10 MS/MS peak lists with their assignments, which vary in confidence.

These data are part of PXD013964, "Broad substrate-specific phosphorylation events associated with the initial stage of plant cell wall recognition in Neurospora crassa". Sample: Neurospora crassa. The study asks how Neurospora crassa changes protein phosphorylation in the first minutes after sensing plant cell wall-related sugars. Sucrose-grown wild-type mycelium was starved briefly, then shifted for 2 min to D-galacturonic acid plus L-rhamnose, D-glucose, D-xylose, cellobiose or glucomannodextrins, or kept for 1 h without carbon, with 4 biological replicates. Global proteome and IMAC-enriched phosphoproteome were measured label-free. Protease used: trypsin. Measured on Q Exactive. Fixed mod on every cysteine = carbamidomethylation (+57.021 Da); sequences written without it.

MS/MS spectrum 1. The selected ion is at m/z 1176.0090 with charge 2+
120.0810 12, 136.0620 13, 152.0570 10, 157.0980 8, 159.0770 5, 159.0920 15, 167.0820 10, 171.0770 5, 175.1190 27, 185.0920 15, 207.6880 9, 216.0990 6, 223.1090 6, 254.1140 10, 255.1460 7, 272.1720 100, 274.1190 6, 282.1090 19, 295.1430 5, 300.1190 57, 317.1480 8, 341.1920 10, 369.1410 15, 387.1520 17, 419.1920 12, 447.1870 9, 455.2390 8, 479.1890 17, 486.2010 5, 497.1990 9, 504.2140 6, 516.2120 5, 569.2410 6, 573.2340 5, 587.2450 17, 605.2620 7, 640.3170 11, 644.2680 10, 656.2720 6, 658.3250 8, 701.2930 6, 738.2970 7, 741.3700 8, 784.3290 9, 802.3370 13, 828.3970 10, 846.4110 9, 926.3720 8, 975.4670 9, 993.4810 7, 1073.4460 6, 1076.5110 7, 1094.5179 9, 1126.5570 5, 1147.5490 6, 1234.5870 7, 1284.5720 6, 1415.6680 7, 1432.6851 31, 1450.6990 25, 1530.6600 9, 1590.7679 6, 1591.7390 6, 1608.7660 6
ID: GASPSDFGTPTSATFSTGQNS(+79.97)PR at M+1, high
Elemental formula: C95H145N28O40P | Calculated mass: 2348.9910 Da | Protein: C2H2 transcription factor (NCU05064, Q7RXC0) | Taxon: Neurospora crassa | Precursor neutral mass: 2350.003 Da (M+1 peak)
Fragment matches: Imm-F at 120.0810, int SP-CO at 157.0980, int AS at 159.0770, int SP-H2O at 167.0820, y1+ at 175.1190, int SP at 185.0920, b3+ at 216.0990, y2-NH3+ at 255.1460, y2+ at 272.1720, int PSD-H2O at 282.1090, b4-H2O+ at 295.1430, int PSD at 300.1190, y3-H3PO4+ at 341.1920, int SPSD at 387.1520, int PSDF at 447.1870, y4-H3PO4+ at 455.2390, b6-H2O+ at 497.1990, y6-H3PO4+ at 640.3170, b7-H2O+ at 644.2680, b8-H2O+ at 701.2930, y6+ at 738.2970, y7-H3PO4+ at 741.3700, b9-H2O+ at 802.3370, y8-H3PO4+ at 828.3970, y8+ at 926.3720, y9-H3PO4+ at 975.4670, y9+ at 1073.4460, y10-H3PO4+ at 1076.5110, y11-H3PO4+ at 1147.5490, y12-H3PO4+ at 1234.5870, y14-H3PO4+ at 1432.6851, y14+ at 1530.6600, y16-H3PO4+ at 1590.7679

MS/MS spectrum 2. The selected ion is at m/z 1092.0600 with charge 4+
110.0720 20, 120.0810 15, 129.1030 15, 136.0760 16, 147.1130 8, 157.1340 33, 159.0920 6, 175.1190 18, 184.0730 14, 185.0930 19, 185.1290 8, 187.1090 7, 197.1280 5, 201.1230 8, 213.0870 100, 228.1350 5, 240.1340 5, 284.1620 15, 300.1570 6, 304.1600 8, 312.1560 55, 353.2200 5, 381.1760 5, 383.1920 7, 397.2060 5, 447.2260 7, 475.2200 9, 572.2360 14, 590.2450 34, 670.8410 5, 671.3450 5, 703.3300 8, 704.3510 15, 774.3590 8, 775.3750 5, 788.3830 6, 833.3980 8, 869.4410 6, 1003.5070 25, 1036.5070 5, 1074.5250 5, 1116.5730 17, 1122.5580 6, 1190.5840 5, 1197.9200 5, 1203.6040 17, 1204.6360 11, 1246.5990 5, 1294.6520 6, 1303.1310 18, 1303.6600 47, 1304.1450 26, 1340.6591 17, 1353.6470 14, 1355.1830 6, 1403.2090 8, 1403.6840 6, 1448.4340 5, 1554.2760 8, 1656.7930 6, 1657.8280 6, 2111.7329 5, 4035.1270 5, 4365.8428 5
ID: ALPDVYDLASVIDSVVTPQHTCILVNTTHSLGLESAIEER at M+2, fairly high
Elemental formula: C190H308N50O65S | Calculated mass: 4362.2053 Da | Protein: Meiotically up-regulated 72 protein (NCU09079, V5IPY0) | Taxon: Neurospora crassa | Precursor neutral mass: 4364.211 Da (M+2 peak)
Fragment matches: Imm-H at 110.0720, Imm-Y at 136.0760, a2+ at 157.1340, y1+ at 175.1190, b2+ at 185.1290, y5-H2O++ at 300.1570, y2+ at 304.1600, int PDV at 312.1560, b4+ at 397.2060, int PDVYD at 590.2450, y12++ at 670.8410, y12++ isotope at 671.3450, y6+ at 704.3510, b7+ at 774.3590, y7+ at 833.3980, b8-H2O+ at 869.4410, y9+ at 1003.5070, y10+ at 1116.5730, y21++ at 1190.5840, y11+ at 1203.6040, y23-NH3++ at 1294.6520, y23++ at 1303.1310, y12+ at 1340.6591, y24++ at 1353.6470, y25++ at 1403.2090, y15+ at 1656.7930, b16+ at 1657.8280

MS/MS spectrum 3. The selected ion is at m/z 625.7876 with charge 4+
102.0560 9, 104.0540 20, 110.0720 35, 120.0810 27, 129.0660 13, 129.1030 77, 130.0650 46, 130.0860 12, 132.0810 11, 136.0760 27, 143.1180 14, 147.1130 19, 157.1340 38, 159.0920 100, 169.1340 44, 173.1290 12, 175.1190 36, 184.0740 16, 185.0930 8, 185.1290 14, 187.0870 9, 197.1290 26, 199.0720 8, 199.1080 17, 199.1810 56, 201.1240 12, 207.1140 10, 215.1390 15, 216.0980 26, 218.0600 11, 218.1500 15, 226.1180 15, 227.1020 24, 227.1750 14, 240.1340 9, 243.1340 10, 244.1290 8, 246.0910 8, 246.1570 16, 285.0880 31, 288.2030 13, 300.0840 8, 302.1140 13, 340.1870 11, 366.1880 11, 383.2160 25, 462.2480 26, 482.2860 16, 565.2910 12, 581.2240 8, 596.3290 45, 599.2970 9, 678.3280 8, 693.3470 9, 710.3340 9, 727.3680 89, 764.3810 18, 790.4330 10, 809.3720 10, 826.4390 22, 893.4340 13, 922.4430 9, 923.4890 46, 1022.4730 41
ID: DKAFHNMDDSLWDPVMNVHAR at M+2, low or DKAFHN(+0.98)MDDSLWDPVMNVHAR at M+1, very low
Deamidation and a 13C precursor both add about 1 Da.
Protein: Peroxisomal hydratase-dehydrogenase-epimerase (fox-2, Q01373) | Taxon: Neurospora crassa | Precursor neutral mass: 2499.121 Da (M+2 peak)
Fragment matches for the first candidate: Imm-M at 104.0540, Imm-H at 110.0720, Imm-F at 120.0810, Imm-W at 159.0920, int PV-CO at 169.1340, int SL-CO at 173.1290, y1+ at 175.1190, int PV at 197.1290, int SL at 201.1240, b2-H2O+ at 226.1180, b2-NH3+ at 227.1020, b2+ at 244.1290, int NM at 246.0910, y2+ at 246.1570, int WD at 302.1140, y3-NH3+ at 366.1880, y3+ at 383.2160, y8++ at 462.2480, y4+ at 482.2860, y5+ at 596.3290, b5+ at 599.2970, y6-NH3+ at 710.3340, y6+ at 727.3680, y7+ at 826.4390, y8+ at 923.4890

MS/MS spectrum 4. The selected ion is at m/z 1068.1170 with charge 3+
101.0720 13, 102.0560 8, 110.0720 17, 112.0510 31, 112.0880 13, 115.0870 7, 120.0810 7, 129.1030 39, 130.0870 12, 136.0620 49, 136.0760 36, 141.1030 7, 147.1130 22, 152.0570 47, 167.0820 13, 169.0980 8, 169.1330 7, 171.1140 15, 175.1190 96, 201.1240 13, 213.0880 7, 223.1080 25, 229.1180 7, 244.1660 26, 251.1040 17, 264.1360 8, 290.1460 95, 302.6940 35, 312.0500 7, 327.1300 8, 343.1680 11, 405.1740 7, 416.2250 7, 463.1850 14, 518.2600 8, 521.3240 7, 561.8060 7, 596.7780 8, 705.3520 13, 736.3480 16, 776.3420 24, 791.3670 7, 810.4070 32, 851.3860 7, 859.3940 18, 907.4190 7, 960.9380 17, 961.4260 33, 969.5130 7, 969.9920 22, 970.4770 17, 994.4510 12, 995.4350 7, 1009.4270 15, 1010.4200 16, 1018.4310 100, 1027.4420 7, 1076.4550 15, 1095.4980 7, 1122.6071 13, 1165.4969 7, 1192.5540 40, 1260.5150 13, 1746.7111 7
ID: SYET(+79.97)VASASGSDPLGYQTDPTSSDNSSIER at M+1, very low or SYETVASASGSDPLGY(+79.97)QTDPTSSDNSSIER at M+1, very low or SYETVAS(+79.97)ASGSDPLGYQTDPTSSDNSSIER at M+1, very low or S(+79.97)YETVASASGSDPLGYQTDPTSSDNSSIER at M+1, very low
Too few site-determining ions to place the modification firmly.
Precursor neutral mass: 3201.329 Da (M+1 peak)
Fragment matches for the first candidate: Imm-Q at 101.0720, Imm-E at 102.0560, Imm-R-NH3 at 112.0880, Imm-Y at 136.0760, y1+ at 175.1190, a2+ at 223.1080, b2+ at 251.1040, b4-H3PO4+ at 463.1850, y11++ at 596.7780, y6+ at 705.3520, b8-H3PO4+ at 791.3670, y8+ at 907.4190, y9+ at 994.4510, y10+ at 1095.4980, y11+ at 1192.5540

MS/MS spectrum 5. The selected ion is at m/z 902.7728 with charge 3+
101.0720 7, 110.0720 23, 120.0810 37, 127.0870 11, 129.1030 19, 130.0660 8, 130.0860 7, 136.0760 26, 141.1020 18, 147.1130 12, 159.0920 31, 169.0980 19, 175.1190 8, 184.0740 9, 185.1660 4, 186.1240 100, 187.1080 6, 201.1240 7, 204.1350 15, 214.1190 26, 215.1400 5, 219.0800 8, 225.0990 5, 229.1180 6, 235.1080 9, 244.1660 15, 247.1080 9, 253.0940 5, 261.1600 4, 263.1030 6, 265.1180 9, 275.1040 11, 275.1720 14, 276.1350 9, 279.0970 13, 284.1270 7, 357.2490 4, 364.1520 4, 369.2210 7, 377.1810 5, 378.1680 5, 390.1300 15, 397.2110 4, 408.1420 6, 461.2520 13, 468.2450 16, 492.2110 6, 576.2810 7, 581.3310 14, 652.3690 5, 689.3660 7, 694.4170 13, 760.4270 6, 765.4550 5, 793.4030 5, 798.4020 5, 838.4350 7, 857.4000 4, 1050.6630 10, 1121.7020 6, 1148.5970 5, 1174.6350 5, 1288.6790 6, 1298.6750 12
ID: NVYDVTDFLDSHPGGADLVLDWAGK at M+2, fairly high
Elemental formula: C122H178N30O40 | Calculated mass: 2703.2817 Da | Protein: Ceramide very long chain fatty acid hydroxylase (NCU03492, Q7RW89) | Taxon: Neurospora crassa | Precursor neutral mass: 2705.297 Da (M+2 peak)
Fragment matches: Imm-H at 110.0720, Imm-F at 120.0810, y1-H2O+ at 129.1030, y1-NH3+ at 130.0860, Imm-Y at 136.0760, y1+ at 147.1130, Imm-W at 159.0920, a2+ at 186.1240, y2-NH3+ at 187.1080, int VT at 201.1240, y2+ at 204.1350, b2+ at 214.1190, int SH at 225.0990, int LD at 229.1180, int DF-CO at 235.1080, int FL at 261.1600, int DF at 263.1030, y3+ at 275.1720, int YD at 279.0970, int TDF at 364.1520, b3+ at 377.1810, int VYD at 378.1680, y4+ at 461.2520, b4+ at 492.2110, y5+ at 576.2810, y6+ at 689.3660, y13+ at 1298.6750

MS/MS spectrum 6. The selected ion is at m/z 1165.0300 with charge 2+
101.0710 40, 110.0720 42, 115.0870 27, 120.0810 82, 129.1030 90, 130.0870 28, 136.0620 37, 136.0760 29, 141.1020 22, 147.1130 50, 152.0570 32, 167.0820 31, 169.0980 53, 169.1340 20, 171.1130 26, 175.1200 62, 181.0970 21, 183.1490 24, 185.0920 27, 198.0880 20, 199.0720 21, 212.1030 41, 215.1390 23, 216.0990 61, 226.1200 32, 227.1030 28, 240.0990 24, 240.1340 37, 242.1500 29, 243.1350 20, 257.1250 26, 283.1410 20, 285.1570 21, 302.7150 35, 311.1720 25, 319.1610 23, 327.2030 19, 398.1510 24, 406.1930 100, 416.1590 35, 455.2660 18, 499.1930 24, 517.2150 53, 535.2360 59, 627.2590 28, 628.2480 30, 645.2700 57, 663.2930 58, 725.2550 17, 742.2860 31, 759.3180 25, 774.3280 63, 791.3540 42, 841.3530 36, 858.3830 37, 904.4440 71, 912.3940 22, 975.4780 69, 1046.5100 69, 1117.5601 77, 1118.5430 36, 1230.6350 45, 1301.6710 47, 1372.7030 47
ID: SMT(+79.97)NTGANVAALAAALQQESGDK at M+1, very low or SMTNT(+79.97)GANVAALAAALQQESGDK at M+1, very low or S(+79.97)MTNTGANVAALAAALQQESGDK at M+1, very low
Too few site-determining ions to place the modification firmly.
Protein: C2H2-type domain-containing protein (NCU00073, Q7RX77) | Taxon: Neurospora crassa | Precursor neutral mass: 2328.045 Da (M+1 peak)
Fragment matches for the first candidate: Imm-Q at 101.0710, y1-H2O+ at 129.1030, y1-NH3+ at 130.0870, y1+ at 147.1130, int VA at 171.1130, int NT-H2O at 198.0880, int NT at 216.0990, int LQ at 242.1500, int QQ at 257.1250, int ANV at 285.1570, y3+ at 319.1610, int AALA at 327.2030, y4+ at 406.1930, b4-H3PO4+ at 416.1590, y5+ at 535.2360, b7-H3PO4+ at 645.2700, y6+ at 663.2930, b8-H3PO4+ at 759.3180, y7-NH3+ at 774.3280, y7+ at 791.3540, b9-H3PO4+ at 858.3830, y8+ at 904.4440, y9+ at 975.4780, y10+ at 1046.5100, y11+ at 1117.5601, y12+ at 1230.6350, y13+ at 1301.6710, y14+ at 1372.7030

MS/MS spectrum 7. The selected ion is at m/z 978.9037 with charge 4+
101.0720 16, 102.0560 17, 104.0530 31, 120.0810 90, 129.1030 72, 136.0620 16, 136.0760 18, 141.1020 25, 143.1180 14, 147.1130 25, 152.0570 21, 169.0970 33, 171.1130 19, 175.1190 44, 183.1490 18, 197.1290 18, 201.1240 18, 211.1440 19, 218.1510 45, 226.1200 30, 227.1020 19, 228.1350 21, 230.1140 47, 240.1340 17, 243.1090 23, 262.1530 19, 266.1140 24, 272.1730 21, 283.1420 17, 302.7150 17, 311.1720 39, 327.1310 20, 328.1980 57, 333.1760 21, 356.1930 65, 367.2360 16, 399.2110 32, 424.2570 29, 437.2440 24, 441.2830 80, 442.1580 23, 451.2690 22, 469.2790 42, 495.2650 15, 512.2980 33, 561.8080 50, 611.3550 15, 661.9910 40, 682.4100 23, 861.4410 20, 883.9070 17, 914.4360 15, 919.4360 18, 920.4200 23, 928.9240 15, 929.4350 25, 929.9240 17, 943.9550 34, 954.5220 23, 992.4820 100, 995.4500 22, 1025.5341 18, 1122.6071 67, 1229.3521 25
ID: KT(+79.97)QVEDLDNS(+79.97)SDDES(+79.97)DIEAGDSSLPAGSQAVIHSR, very low or KT(+79.97)QVEDLDNS(+79.97)S(+79.97)DDESDIEAGDSSLPAGSQAVIHSR, very low or KT(+79.97)QVEDLDNSS(+79.97)DDES(+79.97)DIEAGDSSLPAGSQAVIHSR, very low or KTQVEDLDNS(+79.97)S(+79.97)DDES(+79.97)DIEAGDSSLPAGSQAVIHSR, very low
Too few site-determining ions to place the modification firmly.
Precursor neutral mass: 3911.586 Da
Fragment matches for the first candidate: Imm-Q at 101.0720, Imm-E at 102.0560, y1+ at 175.1190, y6+++ at 228.1350, y2+ at 262.1530, y3+ at 399.2110, y4-NH3+ at 495.2650, y4+ at 512.2980, y11++ at 561.8080, y5+ at 611.3550, y6+ at 682.4100, y9+ at 954.5220, y10+ at 1025.5341, y11+ at 1122.6071

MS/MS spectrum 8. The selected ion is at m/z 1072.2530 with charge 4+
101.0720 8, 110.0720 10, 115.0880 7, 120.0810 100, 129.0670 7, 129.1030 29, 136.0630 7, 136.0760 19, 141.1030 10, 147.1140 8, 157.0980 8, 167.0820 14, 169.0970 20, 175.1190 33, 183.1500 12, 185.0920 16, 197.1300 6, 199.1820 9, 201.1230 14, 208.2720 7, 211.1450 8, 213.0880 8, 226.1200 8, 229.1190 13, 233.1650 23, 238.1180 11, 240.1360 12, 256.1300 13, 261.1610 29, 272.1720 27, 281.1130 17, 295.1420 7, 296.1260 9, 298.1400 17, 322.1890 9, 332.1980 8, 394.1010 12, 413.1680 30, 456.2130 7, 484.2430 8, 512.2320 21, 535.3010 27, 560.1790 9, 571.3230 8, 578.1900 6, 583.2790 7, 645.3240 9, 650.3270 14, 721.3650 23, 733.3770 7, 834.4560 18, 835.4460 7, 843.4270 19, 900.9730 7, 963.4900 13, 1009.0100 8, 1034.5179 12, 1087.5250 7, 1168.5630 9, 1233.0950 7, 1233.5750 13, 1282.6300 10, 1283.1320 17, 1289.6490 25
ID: FLAPAEDVPDT(+79.97)PSSTIVEFGDTDRNQLPSAAELADNVFR at M+1, low or FLAPAEDVPDTPS(+79.97)STIVEFGDTDRNQLPSAAELADNVFR at M+1, very low or FLAPAEDVPDTPSS(+79.97)TIVEFGDTDRNQLPSAAELADNVFR at M+1, very low or FLAPAEDVPDTPSST(+79.97)IVEFGDTDRNQLPSAAELADNVFR at M+1, very low
Too few site-determining ions to place the modification firmly.
Protein: Uncharacterized protein (NCU07191, Q7RZ13) | Taxon: Neurospora crassa | Precursor neutral mass: 4284.983 Da (M+1 peak)
Fragment matches for the first candidate: Imm-Q at 101.0720, Imm-F at 120.0810, int AP-CO at 141.1030, int PS-CO at 157.0980, int PS-H2O at 167.0820, int AP at 169.0970, y1+ at 175.1190, int LP-CO at 183.1500, int PS at 185.0920, int VP at 197.1300, int VE-CO at 201.1230, int LP at 211.1450, int PD at 213.0880, int VE at 229.1190, a2+ at 233.1650, int PSA-H2O at 238.1180, int APA at 240.1360, int PSA at 256.1300, b2+ at 261.1610, int PAE at 298.1400, y2+ at 322.1890, b3+ at 332.1980, int PDT(+79.97) at 394.1010, int PAED at 413.1680, int PSAAE at 456.2130, y4+ at 535.3010, int PDT(+79.97)PS at 578.1900, y12++ at 645.3240, y5+ at 650.3270, y6+ at 721.3650, y7+ at 834.4560, b8+ at 843.4270, y16++ at 900.9730, y8+ at 963.4900, y18++ at 1009.0100, y9+ at 1034.5179, y21++ at 1168.5630, y22++ at 1233.0950, y23++ at 1282.6300, y23++ isotope at 1283.1320, y12+ at 1289.6490

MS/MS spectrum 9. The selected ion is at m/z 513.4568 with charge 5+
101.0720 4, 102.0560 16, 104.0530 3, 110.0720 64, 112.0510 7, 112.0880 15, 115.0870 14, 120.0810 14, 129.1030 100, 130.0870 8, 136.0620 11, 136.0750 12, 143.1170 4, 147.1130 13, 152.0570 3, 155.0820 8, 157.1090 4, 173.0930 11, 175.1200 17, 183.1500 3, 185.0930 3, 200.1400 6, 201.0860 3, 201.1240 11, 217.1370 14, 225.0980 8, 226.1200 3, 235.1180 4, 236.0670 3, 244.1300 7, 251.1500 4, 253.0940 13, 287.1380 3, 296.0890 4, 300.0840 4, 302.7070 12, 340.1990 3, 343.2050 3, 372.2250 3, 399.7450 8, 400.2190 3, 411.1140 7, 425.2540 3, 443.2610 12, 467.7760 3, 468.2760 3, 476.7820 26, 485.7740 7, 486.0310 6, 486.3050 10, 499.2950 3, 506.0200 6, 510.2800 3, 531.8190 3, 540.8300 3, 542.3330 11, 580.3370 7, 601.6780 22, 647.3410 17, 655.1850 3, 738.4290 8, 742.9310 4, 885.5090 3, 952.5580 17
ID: AKTAAVAES(+79.97)DDEDVKPGPSKPNKK at M+1, fairly high
Elemental formula: C105H177N30O42P | Calculated mass: 2561.2374 Da | Protein: Replication factor C subunit 1 (NCU06767, Q7SCC0) | Taxon: Neurospora crassa | Precursor neutral mass: 2562.248 Da (M+1 peak)
Fragment matches: Imm-E at 102.0560, y1-H2O+ at 129.1030, y1-NH3+ at 130.0870, y1+ at 147.1130, b2+ at 200.1400, int TAA-H2O at 226.1200, int TAA at 244.1300, int KPN at 340.1990, b4+ at 372.2250, y7++ at 399.7450, b5-H2O+ at 425.2540, b5+ at 443.2610, y9-H2O++ at 467.7760, y9-H2O++ isotope at 468.2760, y9++ at 476.7820, y4+ at 486.3050, y10-H2O++ at 531.8190, y10++ at 540.8300, b6+ at 542.3330, y9+ at 952.5580

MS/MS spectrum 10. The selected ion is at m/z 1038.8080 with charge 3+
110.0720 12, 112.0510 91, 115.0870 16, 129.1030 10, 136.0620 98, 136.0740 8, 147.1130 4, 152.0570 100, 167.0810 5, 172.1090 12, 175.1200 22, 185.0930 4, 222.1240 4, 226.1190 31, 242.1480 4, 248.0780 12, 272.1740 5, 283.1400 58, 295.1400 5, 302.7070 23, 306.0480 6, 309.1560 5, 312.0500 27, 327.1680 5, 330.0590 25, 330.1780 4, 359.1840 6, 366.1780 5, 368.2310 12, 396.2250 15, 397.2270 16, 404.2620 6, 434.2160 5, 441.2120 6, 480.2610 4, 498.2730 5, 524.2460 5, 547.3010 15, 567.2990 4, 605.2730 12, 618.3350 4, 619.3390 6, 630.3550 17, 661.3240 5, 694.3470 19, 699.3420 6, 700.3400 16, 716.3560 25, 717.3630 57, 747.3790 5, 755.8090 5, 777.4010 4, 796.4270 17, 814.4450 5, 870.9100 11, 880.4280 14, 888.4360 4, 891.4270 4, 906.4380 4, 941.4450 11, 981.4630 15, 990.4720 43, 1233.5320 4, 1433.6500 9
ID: TGGPQTTSPAAQSTASAS(+79.97)PQIQAPS(+79.97)PETKR at M+2, very low or TGGPQTTS(+79.97)PAAQSTASASPQIQAPS(+79.97)PETKR at M+2, very low
Too few site-determining ions to place the modification firmly.
Precursor neutral mass: 3113.402 Da (M+2 peak)
Fragment matches for the first candidate: y1+ at 175.1200, b4-H2O+ at 295.1400, y3+ at 404.2620, b5+ at 441.2120, y9-H3PO4++ at 498.2730, b6-H2O+ at 524.2460, y5+ at 630.3550, y12++ at 716.3560, y7-H3PO4+ at 796.4270, b10-H2O+ at 880.4280